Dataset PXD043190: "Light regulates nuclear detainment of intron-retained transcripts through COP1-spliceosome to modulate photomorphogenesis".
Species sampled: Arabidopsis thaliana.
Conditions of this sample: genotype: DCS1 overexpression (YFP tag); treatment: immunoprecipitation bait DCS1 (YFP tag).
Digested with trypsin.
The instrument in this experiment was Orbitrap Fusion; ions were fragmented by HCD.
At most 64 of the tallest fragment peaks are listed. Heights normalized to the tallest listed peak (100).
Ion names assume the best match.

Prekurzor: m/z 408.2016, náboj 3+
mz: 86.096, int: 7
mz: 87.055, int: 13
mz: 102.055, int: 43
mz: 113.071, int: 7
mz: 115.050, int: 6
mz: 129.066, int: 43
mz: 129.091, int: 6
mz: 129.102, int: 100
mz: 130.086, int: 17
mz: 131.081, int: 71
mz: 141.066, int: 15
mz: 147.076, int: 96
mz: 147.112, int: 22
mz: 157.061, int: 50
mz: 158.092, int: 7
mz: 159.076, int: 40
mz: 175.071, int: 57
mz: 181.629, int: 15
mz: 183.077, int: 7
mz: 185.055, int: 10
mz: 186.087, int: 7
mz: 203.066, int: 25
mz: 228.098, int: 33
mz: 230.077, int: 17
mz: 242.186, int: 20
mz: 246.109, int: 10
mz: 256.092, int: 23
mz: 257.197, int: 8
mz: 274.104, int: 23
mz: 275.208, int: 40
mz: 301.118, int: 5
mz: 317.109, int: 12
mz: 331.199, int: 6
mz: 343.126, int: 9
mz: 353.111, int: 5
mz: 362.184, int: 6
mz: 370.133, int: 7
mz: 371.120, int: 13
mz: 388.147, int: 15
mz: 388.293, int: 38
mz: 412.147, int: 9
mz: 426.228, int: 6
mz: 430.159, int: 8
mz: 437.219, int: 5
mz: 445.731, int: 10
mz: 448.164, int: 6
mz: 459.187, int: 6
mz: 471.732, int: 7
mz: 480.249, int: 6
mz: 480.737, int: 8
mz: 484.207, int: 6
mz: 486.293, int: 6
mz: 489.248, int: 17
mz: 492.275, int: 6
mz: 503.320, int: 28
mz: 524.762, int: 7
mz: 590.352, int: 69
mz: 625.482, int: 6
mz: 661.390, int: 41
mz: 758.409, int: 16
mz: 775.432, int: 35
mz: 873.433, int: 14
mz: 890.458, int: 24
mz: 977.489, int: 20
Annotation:
| m/z | ion |
|---|---|
| 147.112 | y1 |
| 275.208 | y2 |
| 388.293 | y3 |
| 503.320 | y4 |
| 590.352 | y5 |
| 661.390 | y6 |
| 331.199 | y6++ |
| 775.432 | y7 |
| 890.458 | y8 |
| 445.731 | y8++ |
| 977.489 | y9 |
| 489.248 | y9++ |
| 524.762 | y10++ |
| 175.071 | b2 |
| 246.109 | b3 |
| 448.164 | b5 |
| 129.102 | y1-H2O |
| 130.086 | y1-NH3 |
| 257.197 | y2-H2O |
| 486.293 | y4-NH3 |
| 758.409 | y7-NH3 |
| 873.433 | y8-NH3 |
| 437.219 | y8-NH3++ |
| 480.249 | y9-H2O++ |
| 480.737 | y9-NH3++ |
| 157.061 | b2-H2O |
| 228.098 | b3-H2O |
| 430.159 | b5-H2O |
| 147.076 | a2 |
| 131.081 | int SA-CO |
| 141.066 | int SA-H2O |
| 158.092 | int NA-CO |
| 159.076 | int SA |
| 185.055 | int SD-H2O |
| 186.087 | int NA |
| 203.066 | int SD |
| 230.077 | int DN |
| 242.186 | int LK |
| 256.092 | int ASD-H2O |
| 274.104 | int ASD |
| 317.109 | int SDN |
| 388.147 | int ASDN |
| 86.096 | L/I immonium |
| 87.055 | N immonium |
ID: SSASDNASDLKK
Conf.: 0.99
Other contenders: none close
Chemical formula: C48H83N15O22
Backbone bonds with an ion: 10 of 11
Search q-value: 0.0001
Termini: one end was not made by the enzyme
Order not shown by the fragments: none